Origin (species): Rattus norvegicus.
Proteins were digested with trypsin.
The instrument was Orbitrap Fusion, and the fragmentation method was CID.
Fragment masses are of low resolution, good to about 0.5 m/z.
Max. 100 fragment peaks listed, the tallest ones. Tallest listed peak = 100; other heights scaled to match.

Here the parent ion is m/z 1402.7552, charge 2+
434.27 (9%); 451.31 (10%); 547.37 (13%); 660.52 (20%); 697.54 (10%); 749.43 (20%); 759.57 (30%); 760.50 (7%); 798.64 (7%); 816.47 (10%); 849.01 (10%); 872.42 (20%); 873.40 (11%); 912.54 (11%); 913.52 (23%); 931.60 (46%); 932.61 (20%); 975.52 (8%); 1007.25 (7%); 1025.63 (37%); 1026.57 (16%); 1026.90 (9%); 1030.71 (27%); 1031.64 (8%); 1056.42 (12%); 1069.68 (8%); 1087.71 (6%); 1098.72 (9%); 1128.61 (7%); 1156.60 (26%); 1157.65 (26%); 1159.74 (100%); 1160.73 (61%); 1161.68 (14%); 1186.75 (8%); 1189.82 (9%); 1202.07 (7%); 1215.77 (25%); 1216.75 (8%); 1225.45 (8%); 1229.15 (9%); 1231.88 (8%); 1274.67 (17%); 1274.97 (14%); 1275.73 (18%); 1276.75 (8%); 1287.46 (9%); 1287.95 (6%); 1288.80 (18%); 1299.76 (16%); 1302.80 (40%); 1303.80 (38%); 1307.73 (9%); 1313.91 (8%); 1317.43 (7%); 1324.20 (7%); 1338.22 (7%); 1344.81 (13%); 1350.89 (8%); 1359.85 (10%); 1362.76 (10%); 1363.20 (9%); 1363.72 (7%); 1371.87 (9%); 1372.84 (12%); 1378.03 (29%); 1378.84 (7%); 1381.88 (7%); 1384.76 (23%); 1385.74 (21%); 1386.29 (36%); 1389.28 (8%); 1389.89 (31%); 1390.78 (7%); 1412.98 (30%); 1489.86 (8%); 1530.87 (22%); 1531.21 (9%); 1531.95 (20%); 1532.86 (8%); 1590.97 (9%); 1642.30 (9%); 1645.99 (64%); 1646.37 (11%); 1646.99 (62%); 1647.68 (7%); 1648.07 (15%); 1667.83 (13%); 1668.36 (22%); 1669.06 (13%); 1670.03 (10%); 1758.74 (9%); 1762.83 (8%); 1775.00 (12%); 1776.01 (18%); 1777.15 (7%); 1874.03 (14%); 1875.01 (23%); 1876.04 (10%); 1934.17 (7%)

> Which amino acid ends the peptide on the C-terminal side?
Lysine [K].

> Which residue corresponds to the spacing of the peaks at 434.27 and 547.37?
Observed 113.10, residue mass 113.08, matched to leucine or isoleucine (L/I).

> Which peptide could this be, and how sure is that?
[+304.2054]-EILVGDVGQTVDDPYTTFVK[+304.2054] 99%

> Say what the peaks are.
434.27 (b1) | 451.31 (y1) | 547.37 (b2) | 660.52 (b3) | 697.54 (y3) | 759.57 (b4) | 760.50 (b4 M+1) | 816.47 (b5) | 913.52 (b6-H2O) | 931.60 (b6) | 932.61 (b6 M+1) | 1030.71 (b7) | 1031.64 (b7 M+1) | 1069.68 (b8-H2O) | 1087.71 (b8) | 1159.74 (y7) | 1160.73 (y7 M+1) | 1215.77 (b9) | 1216.75 (b9 M+1) | 1274.67 (y8) | 1288.80 (a10) | 1299.76 (b10-NH3) | 1372.84 (y9-NH3) | 1389.89 (y9) | 1390.78 (y9 M+1) | 1530.87 (b12) | 1645.99 (b13) | 1775.00 (y13) | 1874.03 (y14)

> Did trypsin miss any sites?
The peptide contains none.

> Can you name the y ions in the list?
y1, y3, y7, y8, y9, y13 and y14.

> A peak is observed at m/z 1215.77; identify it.
You are looking at b9 at m/z 1215.77, which corresponds to the first 9 residues (EILVGDVGQ), charge 1+.